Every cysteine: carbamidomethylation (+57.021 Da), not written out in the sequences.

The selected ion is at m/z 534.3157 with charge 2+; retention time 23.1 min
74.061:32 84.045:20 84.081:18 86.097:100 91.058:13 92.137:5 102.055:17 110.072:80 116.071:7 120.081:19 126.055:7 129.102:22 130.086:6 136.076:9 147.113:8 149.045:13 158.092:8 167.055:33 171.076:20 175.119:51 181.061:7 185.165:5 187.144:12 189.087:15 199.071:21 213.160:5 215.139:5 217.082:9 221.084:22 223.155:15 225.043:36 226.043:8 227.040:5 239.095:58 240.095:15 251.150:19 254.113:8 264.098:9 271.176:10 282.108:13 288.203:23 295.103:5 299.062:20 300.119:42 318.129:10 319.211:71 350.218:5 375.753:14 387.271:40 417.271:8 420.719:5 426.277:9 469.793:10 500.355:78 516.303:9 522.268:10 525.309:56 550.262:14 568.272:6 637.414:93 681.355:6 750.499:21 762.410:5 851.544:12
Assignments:
Imm-Q-NH3: 84.045
Imm-L/I: 86.097
y1-NH3: 158.092
y1: 175.119
y2-NH3: 271.176
y2: 288.203
y3: 387.271
y4: 500.355
prec-H2O²⁺: 525.309
b6-H2O: 550.262
b6: 568.272
b7: 681.355
b8-H2O: 762.410
Peptide candidates:
  GAVDQPLVLR, probable
Modified residues: none
Formula: C47H82N14O14
Calculated mass: 1066.6135 Da
Share of listed intensity explained: 31%
Bonds covered: 4 of 9
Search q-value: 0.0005
Organism: Roseburia intestinalis
Order taken from the database: G1-P6

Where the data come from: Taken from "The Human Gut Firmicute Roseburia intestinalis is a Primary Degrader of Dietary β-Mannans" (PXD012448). Sampled organism(s): Roseburia intestinalis L1-82. The sample: strain: L1-82; genome: PRJNA30005; medium: YCFA with 0.5% acetylated galactoglucomannan; time: mid-exponential phase. Proteolysis: trypsin. Instrument and fragmentation method: Q Exactive, HCD.